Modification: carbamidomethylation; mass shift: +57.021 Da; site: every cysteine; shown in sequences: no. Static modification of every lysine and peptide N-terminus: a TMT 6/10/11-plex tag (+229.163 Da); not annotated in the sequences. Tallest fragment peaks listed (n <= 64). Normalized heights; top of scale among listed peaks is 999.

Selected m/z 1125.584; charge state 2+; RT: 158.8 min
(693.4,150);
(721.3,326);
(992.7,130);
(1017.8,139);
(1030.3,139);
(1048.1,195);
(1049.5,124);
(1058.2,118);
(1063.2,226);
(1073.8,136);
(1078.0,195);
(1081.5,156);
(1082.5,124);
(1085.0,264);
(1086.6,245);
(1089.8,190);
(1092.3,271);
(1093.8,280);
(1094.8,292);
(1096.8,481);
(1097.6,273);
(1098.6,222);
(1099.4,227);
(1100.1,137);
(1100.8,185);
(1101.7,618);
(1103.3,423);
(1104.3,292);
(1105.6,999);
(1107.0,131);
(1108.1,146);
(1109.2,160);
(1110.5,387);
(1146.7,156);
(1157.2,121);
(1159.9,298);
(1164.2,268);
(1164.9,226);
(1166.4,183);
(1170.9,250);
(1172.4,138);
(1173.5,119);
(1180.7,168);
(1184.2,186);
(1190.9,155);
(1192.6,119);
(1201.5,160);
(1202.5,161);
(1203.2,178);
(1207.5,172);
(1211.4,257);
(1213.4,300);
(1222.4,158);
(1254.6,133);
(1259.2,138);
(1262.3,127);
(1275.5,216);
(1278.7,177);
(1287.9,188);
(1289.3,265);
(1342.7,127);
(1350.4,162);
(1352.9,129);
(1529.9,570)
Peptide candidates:
#1 TFNEPGSEYFIFLLSTR (confidence 60%)
#2 none of these (confidence 40%)
Neutral mass: 2249.153 Da
Peaks accounted for: [(1159.9, "y9"), (1529.9, "y13"), (721.3, "b4"), (1254.6, "b9"), (693.4, "a4")]

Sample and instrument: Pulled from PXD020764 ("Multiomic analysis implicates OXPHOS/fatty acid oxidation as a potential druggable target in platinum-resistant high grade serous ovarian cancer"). The sample analysed here came from Homo sapiens. For digestion, trypsin was used. The mass spectrometer used was Orbitrap Fusion, with CID as the fragmentation method. Fragment masses are of low resolution, good to about 0.5 m/z.